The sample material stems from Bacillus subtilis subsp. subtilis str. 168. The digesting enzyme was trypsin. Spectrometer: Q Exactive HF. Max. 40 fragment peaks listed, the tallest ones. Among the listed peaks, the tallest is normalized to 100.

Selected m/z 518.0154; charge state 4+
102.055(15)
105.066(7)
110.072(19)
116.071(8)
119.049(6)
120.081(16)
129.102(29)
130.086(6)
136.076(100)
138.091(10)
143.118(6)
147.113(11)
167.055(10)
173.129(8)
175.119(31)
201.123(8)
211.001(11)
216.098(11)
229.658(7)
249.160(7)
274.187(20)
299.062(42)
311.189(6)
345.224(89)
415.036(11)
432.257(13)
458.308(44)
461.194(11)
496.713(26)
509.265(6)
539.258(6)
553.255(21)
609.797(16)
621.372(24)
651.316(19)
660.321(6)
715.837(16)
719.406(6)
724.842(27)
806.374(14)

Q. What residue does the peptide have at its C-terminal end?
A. Arginine [R].

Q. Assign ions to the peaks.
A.
mz,ion
175.119,y1+
274.187,y2+
345.224,y3+
458.308,y4+
229.658,y4++
621.372,y5+
311.189,y5++
216.098,b2+
461.194,b8++
496.713,b9++
553.255,b10++
609.797,b11++
660.321,b12++
724.842,b13++
806.374,b14++
651.316,b12-H2O++
715.837,b13-H2O++
102.055,imm E
110.072,imm H
136.076,imm Y

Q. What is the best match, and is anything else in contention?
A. SQQSSHEHALLTEYLAVR
Probability: 0.99
Alternative assignments: none close

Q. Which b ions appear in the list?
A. b2, b8, b9, b10, b11, b12, b13 and b14.

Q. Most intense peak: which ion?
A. The ion observed at m/z 136.076 is imm Y. It represents the immonium ion of tyrosine.